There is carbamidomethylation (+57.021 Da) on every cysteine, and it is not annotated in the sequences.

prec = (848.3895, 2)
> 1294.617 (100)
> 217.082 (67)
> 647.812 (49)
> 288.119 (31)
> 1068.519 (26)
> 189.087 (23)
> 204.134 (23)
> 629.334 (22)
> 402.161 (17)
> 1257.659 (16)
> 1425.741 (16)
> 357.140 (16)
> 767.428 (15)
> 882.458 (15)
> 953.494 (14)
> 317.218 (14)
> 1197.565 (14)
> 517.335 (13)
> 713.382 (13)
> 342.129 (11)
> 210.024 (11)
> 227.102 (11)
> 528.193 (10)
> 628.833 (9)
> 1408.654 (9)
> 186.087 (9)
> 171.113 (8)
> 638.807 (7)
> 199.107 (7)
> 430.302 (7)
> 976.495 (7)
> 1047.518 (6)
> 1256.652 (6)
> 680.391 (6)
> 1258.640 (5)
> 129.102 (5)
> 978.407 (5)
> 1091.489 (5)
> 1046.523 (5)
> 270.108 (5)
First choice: SEANPEDADSYSLLGK [high]
Modifications: none | Molecular formula: C71H110N18O30 | Theoretical neutral mass: 1694.7635 Da | Mass error: +0.5 ppm | Explained intensity: 78% | Bond coverage: 13 of 15 | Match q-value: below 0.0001 | Source protein: Heme/hemoglobin uptake outer membrane receptor PhuR (phuR, Q9HV88) | Residues: 229-244 | Protein's organism: Pseudomonas aeruginosa | Precursor neutral mass: 1694.764 Da
Fragment ions: 129.102 [y1-H2O]; 171.113 [int LG]; 186.087 [int AN]; 189.087 [a2]; 199.107 [int PE-CO]; 204.134 [y2]; 217.082 [b2]; 227.102 [int PE]; 270.108 [b3-H2O]; 288.119 [b3]; 317.218 [y3]; 342.129 [int PED]; 402.161 [b4]; 430.302 [y4]; 517.335 [y5]; 528.193 [int PEDAD]; 638.807 [y12-H2O(2+)]; 647.812 [y12(2+)]; 680.391 [y6]; 767.428 [y7]; 882.458 [y8]; 953.494 [y9]; 1068.519 [y10]; 1197.565 [y11]; 1294.617 [y12]; 1408.654 [y13]

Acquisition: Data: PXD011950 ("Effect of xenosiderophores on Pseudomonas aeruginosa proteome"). Taxon: Pseudomonas aeruginosa PAO1. The sample: strain: PAO1; material: cell lysate; medium: iron-starvation medium. Enzymatic digestion was performed using trypsin. Measured on Q Exactive.